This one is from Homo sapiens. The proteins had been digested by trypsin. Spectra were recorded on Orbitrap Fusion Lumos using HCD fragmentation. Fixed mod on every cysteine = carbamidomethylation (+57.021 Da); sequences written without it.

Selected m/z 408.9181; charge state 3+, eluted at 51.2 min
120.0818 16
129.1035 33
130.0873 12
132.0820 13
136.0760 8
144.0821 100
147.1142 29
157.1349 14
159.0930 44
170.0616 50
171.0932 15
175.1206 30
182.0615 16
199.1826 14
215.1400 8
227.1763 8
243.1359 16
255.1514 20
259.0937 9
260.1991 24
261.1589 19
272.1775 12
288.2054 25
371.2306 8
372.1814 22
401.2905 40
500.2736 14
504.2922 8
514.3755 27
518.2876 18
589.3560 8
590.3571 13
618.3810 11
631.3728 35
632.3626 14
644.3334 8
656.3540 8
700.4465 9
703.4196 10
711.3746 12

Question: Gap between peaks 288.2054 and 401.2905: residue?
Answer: Taking the difference yields 113.0851, in agreement with leucine or isoleucine (L/I), residue mass 113.0841.

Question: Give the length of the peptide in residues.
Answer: A total of 11 residues.

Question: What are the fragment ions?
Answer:
* 401.2905 = y3
* 175.1206 = y1
* 514.3755 = y4
* 288.2054 = y2
* 711.3746 = b7
* 700.4465 = y6

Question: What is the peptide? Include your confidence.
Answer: KLGPEGELLIR
Est. probability: 99%

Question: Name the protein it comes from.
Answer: Neutral amino acid transporter B(0) (SLC1A5, Q15758), residues 247 to 257.

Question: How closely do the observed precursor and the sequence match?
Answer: Theory gives m/z 408.9152; the error is then +7.1 ppm.

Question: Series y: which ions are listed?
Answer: y1, y2, y3, y4 and y6.

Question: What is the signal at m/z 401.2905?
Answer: The m/z 401.2905 peak is y3, meaning the last 3 residues (LIR), charge 1+.